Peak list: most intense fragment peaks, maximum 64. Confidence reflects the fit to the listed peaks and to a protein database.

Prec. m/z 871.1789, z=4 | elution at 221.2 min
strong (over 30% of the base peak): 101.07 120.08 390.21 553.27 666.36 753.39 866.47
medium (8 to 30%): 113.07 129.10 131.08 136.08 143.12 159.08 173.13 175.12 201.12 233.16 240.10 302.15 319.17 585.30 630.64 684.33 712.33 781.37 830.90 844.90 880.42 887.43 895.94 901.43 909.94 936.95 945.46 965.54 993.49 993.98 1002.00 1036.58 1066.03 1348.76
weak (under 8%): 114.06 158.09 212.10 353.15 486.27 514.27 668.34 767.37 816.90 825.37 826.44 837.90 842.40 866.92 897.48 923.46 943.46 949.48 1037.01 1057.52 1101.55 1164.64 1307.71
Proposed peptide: EKMTQIMFEAFN(deam)TPAMYVAIQAVLSLYASGR, probability 0.45 / EKMTQIMFEAFNTPAMYVAIQAVLSLYASGR at M+1, probability 0.25 / EKMTQ(deam)IMFEAFNTPAMYVAIQAVLSLYASGR, probability 0.20
Protein match: Beta-actin-like protein 2 (ACTBL2, Q562R1)
Protein positions: 118-148
Protein's organism: Homo sapiens
Measured neutral mass: 3480.686 Da
Annotated peaks for the first candidate: {"Q immonium": 101.07, "F immonium": 120.08, "int(AS-CO)": 131.08, "Y immonium": 136.08, "y1-NH3": 158.09, "int(AS)": 159.08, "int(LS-CO)": 173.13, "y1": 175.12, "int(LS)": 201.12, "y3-NH3": 302.15, "y3": 319.17, "y4": 390.21, "y5": 553.27, "y6": 666.36, "y7": 753.39, "y8": 866.47, "precursor-NH3^4": 866.92, "y9": 965.54, "y10": 1036.58, "y11": 1164.64, "y13": 1348.76}

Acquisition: Sample source (organism): Homo sapiens. Conditions of this sample: material: peripheral blood mononuclear cells; treatment: untreated control; extract: cytoplasmic proteins; method: LC-MS/MS, Q Exactive. Enzyme used for proteolysis: trypsin. Peptides were fragmented with HCD.